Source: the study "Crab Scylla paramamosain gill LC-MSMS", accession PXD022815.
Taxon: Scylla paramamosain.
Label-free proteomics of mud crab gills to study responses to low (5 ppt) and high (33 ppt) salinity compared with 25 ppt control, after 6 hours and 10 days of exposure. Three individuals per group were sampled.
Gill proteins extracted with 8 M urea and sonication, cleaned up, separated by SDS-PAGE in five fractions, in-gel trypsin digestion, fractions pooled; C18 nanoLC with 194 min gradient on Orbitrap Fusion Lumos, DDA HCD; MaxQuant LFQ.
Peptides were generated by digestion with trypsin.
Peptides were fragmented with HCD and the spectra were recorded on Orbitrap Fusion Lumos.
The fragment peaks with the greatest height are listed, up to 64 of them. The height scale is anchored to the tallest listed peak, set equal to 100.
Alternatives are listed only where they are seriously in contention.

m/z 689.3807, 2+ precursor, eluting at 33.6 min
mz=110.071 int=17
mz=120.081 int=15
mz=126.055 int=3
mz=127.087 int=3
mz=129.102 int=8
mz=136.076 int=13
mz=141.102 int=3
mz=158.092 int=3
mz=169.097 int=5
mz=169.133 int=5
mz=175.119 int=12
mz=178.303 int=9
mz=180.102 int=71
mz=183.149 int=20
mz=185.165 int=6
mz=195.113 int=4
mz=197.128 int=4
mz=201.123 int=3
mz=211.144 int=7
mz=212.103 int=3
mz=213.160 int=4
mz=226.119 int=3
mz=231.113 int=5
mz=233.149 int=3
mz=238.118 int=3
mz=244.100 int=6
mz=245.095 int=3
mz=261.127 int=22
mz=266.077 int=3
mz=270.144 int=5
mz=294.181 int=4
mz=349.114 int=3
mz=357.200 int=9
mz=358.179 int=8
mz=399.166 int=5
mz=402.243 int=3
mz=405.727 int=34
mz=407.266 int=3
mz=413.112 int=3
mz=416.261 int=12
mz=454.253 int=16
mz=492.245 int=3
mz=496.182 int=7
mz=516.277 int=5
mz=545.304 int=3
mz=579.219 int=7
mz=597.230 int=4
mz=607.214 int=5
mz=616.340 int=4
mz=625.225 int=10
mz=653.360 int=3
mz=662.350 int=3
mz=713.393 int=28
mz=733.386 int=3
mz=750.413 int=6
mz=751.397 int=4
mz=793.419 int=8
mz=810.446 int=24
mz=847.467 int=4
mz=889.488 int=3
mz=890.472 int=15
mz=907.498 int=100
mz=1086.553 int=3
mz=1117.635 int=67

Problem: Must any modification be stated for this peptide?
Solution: Yes. To report: oxidation on M2.

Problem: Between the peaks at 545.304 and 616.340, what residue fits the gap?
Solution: Delta = 71.036; match: alanine (A) (residue mass 71.037).

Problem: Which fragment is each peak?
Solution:
m/z 141.102: int PA-28
m/z 158.092: y1-17
m/z 169.097: int PA
m/z 175.119: y1
m/z 183.149: int PL-28
m/z 195.113: int PP
m/z 197.128: b2-64
m/z 211.144: int PL
m/z 245.095: int M(+15.99)P
m/z 261.127: b2
m/z 294.181: b3-64
m/z 357.200: y7^2
m/z 358.179: b3
m/z 405.727: y8^2
m/z 407.266: b4-64
m/z 416.261: y4
m/z 454.253: y9^2
m/z 492.245: int PPPAE
m/z 545.304: y5
m/z 616.340: y6
m/z 713.393: y7
m/z 793.419: y8-17
m/z 810.446: y8
m/z 889.488: y9-18
m/z 890.472: y9-17
m/z 907.498: y9
m/z 1117.635: y11

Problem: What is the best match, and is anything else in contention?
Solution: LM(+15.99)PLPPPAEGIAR
Confidence: 99%

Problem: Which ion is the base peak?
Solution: The ion y9 gives the peak at m/z 907.498; it corresponds to the last 9 residues (PPPAEGIAR), charge 1+.